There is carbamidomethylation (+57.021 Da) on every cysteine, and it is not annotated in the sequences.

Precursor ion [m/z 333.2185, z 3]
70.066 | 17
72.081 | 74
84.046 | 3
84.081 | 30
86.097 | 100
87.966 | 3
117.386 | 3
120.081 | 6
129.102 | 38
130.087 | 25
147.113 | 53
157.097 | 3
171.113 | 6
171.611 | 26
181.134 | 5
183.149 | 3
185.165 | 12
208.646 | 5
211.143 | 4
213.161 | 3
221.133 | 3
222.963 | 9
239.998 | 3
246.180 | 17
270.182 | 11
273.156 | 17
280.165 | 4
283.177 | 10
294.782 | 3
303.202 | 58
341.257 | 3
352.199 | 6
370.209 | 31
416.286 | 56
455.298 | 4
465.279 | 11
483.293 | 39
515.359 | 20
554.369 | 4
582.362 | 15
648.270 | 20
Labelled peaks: y1 +K 147.11 | y2 +V 246.18 | y3 +G 303.20 | y4 +I 416.29 | y4++ 208.65 | y5 +V 515.36 | b3 +KGS 273.16 | b4 +P 370.21 | b5 +L 483.29 | b6 +V 582.36 | y1-H2O 129.10 | y1-NH3 130.09 | b4-H2O 352.20 | b5-H2O 465.28 | a5 455.30 | a6 554.37 | int(GV) 157.10 | int(IG) 171.11 | int(PL-CO) 183.15 | int(LV-CO) 185.17 | int(PL) 211.14 | int(LV) 213.16 | int(VIG) 270.18 | immonium P 70.07 | immonium V 72.08 | immonium K-NH3 84.08 | immonium L/I 86.10
Leading candidate: KGSPLVIGVK
Confidence: high
Error: +0.5 ppm; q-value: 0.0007; Protein's organism: Verticillium dahliae; Precursor neutral mass: 996.634 Da; Residues the ladder does not order: K1-S3

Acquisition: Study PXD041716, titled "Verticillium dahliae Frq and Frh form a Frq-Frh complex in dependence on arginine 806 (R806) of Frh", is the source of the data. This sample is of Verticillium dahliae JR2 origin. Sample conditions: strain: JR2; material: mycelium; medium: simulated xylem medium; time: 2 days; extract: GFP pull-down eluate. Proteins were cut into peptides with trypsin. Source instrument: Q Exactive HF. Multiply charged fragments may be listed at their singly charged m/z, since the data were charge-deconvoluted.